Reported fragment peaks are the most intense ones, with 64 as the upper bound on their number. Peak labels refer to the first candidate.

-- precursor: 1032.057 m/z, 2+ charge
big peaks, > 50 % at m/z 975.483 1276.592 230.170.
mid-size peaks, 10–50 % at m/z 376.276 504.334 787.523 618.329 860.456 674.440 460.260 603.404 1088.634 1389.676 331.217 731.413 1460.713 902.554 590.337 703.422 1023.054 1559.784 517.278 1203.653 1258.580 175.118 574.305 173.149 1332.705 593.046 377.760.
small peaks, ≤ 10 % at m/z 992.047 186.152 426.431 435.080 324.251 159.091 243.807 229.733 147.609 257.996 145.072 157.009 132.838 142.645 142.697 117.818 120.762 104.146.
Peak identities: 376.28 is y1+, 504.33 is y2+, 603.40 is y3+, 674.44 is y4+, 787.52 is y5+, 902.55 is y6+, 1088.63 is y7+, 1203.65 is y8+, 1332.71 is y9+, 331.22 is b1+, 460.26 is b2+, 517.28 is b3+, 618.33 is b4+, 731.41 is b5+, 860.46 is b6+, 975.48 is b7+, 1276.59 is b9+, 1389.68 is b10+, 1460.71 is b11+, 1559.78 is b12+, 1258.58 is b9-H2O+, 590.34 is a4+, 703.42 is a5+, 1023.05 is p-H2O++, 159.09 is imm(W), 230.17 is tag ion
Top hit: [TMT6plex]-TEGTLEDWDIAVQK[TMT6plex]
Confidence: confident, 99%
Runners-up: n/a
Mods: a TMT 6/10/11-plex tag on the N-terminus and a TMT 6/10/11-plex tag on K14 | Elemental formula: C86[13C]8H149N19[15N]2O30 | Calculated mass: 2062.0988 Da | Explained intensity: 82% | Backbone bonds with an ion: 13 of 13 | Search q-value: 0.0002 | Measured neutral mass: 2062.099 Da | Stretches of unproven order: none

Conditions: Organism(s): Canis lupus familiaris. Peptides were produced with trypsin as the protease. These spectra were measured on Orbitrap Fusion Lumos.